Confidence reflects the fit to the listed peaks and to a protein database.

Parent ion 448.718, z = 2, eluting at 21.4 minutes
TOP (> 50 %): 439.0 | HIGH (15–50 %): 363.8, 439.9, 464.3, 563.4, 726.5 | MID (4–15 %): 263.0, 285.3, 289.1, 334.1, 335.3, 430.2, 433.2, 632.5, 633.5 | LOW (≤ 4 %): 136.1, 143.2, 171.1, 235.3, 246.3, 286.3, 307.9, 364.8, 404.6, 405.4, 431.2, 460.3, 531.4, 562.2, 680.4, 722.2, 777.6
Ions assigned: 464.3 is y3 | 563.4 is y4 | 726.5 is y5 | 363.8 is y5(2+) | 171.1 is b2 | 334.1 is b3 | 433.2 is b4 | 562.2 is b5 | 143.2 is a2 | 136.1 is immonium Y
Possible identities:
- GLYVEC(cam)R	very strong, 99%
PTMs: carbamidomethylation on C6; Molecular formula: C38H61N11O12S; Calculated mass: 895.4222 Da; Cleavages seen: 4 of 6; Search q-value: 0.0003; Precursor neutral mass: 895.421 Da; Residues whose order the peaks leave open: G1-L2, C6-R7

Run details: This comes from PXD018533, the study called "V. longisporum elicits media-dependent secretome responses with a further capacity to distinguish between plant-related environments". The sample originates from Verticillium longisporum. The sample: strain: Vl43; material: culture supernatant (exoproteome); medium: simulated xylem medium; time: 4 days in test medium after 4 days pre-culture. Cleaved with trypsin. The peptide ions were fragmented by CID; the mass spectrometer was LTQ Orbitrap Velos. Low-resolution MS/MS; allow 0.5 m/z on fragment masses.